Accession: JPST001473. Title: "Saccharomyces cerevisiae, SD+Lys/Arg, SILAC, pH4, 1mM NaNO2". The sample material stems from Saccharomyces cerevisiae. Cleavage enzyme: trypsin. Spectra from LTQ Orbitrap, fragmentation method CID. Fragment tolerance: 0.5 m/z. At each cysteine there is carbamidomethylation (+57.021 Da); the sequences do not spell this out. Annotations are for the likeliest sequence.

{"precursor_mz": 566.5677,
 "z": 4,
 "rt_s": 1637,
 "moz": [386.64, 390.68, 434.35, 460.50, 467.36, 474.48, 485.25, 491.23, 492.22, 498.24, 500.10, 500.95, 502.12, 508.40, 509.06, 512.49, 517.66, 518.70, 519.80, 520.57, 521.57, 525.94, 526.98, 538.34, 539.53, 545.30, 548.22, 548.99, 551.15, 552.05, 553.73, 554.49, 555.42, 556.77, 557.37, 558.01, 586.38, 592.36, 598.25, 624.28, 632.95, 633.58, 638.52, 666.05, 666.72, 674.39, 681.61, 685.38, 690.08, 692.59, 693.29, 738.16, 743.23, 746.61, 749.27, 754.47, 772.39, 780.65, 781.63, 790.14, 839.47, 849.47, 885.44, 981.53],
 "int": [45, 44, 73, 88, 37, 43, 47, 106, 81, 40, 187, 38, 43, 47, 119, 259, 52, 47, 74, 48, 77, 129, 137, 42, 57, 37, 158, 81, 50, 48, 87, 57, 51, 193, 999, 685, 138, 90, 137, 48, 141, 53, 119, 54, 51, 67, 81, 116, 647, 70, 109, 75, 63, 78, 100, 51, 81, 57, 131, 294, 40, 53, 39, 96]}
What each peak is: y9++ = 512.49 | y11++ = 632.95 | y12++ = 690.08 | y12+++ = 460.50 | y13++ = 746.61 | y14++ = 790.14 | y15++ = 839.47 | b6 = 586.38 | b7 = 685.38 | b8 = 772.39 | b9 = 885.44 | b10-H2O = 981.53 | b10-H2O++ = 491.23
Match: KASGEIVSINQINEAHPTKVK
Certainty: 90%
Modified residues: none | Monoisotopic mass: 2262.2332 Da | Protein: Large ribosomal subunit protein eL20A (RPL20A, P0CX23) | Residues: 53-73 | Residues the ladder does not order: K1-I6, Q11-I12, N13-K21